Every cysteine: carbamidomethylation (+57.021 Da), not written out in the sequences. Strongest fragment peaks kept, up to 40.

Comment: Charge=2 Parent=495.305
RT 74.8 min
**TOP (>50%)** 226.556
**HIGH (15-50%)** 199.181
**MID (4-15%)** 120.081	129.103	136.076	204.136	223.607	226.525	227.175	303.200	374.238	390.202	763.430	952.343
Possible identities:
  ILEFLAVGK - firm, 99%
Molecular formula: C48H80N10O12
Monoisotopic mass: 988.5957 Da
Bonds covered: 4 of 8
Precursor neutral mass: 988.595 Da
Matched peaks: imm(F) (120.081); y(1)-18 (129.103); a(2) (199.181); y(2) (204.136); b(2) (227.175); y(3) (303.200); y(4) (374.238); internal-LEF (390.202); y(7) (763.430)

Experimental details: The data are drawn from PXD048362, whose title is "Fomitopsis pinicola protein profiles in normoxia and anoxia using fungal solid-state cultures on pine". Organism: Fomitopsis pinicola. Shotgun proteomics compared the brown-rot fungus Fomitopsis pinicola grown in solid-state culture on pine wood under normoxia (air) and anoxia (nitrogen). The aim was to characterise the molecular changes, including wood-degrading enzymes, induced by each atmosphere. For digestion, trypsin was used. Mass spectrometer used: Orbitrap Exploris 480.